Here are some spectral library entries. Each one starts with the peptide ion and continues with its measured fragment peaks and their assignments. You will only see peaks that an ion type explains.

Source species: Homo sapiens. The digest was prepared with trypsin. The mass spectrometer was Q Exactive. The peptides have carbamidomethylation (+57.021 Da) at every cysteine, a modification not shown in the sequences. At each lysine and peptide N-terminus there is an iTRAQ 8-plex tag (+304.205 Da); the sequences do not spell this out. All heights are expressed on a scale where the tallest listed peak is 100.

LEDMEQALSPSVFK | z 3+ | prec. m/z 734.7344
mz=101.071 int=22.97 "immonium Q"
mz=102.055 int=28.62 "immonium E"
mz=104.053 int=26.49 "immonium M"
mz=157.097 int=24.92 "int(SP-CO)"
mz=167.081 int=29.64 "int(SP-H2O)"
mz=185.092 int=33.33 "int(SP)"
mz=201.123 int=18.75 "int(LS)"
mz=305.209 int=36.34 "whole tag"
mz=418.293 int=57.78 "b1"
mz=451.315 int=100.00 "y1"
mz=547.337 int=26.50 "b2"
mz=598.383 int=71.29 "y2"
mz=662.363 int=89.19 "b3"
mz=697.459 int=17.72 "y3"
mz=784.486 int=16.95 "y4"
mz=793.403 int=49.79 "b4"
mz=881.538 int=47.03 "y5"
mz=922.445 int=41.56 "b5"
mz=1050.504 int=30.08 "b6"
mz=1121.546 int=33.00 "b7"
Match confidence: 99%

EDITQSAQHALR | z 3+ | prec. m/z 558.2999
mz=101.071 int=18.52 "immonium Q"
mz=102.055 int=10.50 "immonium E"
mz=110.072 int=77.83 "immonium H"
mz=175.119 int=47.26 "y1"
mz=359.241 int=13.18 "y3"
mz=434.251 int=29.52 "b1"
mz=496.299 int=18.26 "y4"
mz=549.278 int=100.00 "b2"
mz=624.358 int=12.43 "y5"
mz=662.361 int=24.89 "b3"
mz=695.395 int=14.14 "y6"
mz=745.399 int=10.02 "b4-H2O"
mz=782.427 int=22.27 "y7"
Match confidence: 99%

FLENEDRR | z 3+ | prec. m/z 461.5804
mz=102.055 int=29.65 "immonium E"
mz=112.087 int=22.83 "immonium R-NH3"
mz=158.093 int=16.08 "y1-NH3"
mz=166.114 int=66.96 "y2^2"
mz=175.119 int=100.00 "y1"
mz=223.627 int=20.31 "y3^2"
mz=314.195 int=12.95 "y2-NH3"
mz=424.283 int=15.24 "a1"
mz=565.362 int=13.83 "b2"
Match confidence: 99%

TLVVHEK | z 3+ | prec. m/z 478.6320
mz=110.071 int=100.00 "immonium H"
mz=237.135 int=4.61 "int(VH)"
mz=239.113 int=4.18 "int(HE-CO)"
mz=267.108 int=6.23 "int(HE)"
mz=305.209 int=10.58 "whole tag"
mz=359.211 int=14.26 "y3^2"
mz=406.256 int=18.90 "b1"
mz=451.314 int=24.79 "y1"
mz=491.346 int=7.70 "a2"
mz=501.331 int=11.73 "b2-H2O"
mz=519.341 int=39.75 "b2"
mz=562.346 int=7.01 "y2-H2O"
mz=580.357 int=15.38 "y2"
mz=590.415 int=8.91 "a3"
mz=618.409 int=35.23 "b3"
mz=717.474 int=9.68 "b4"
Match confidence: 99%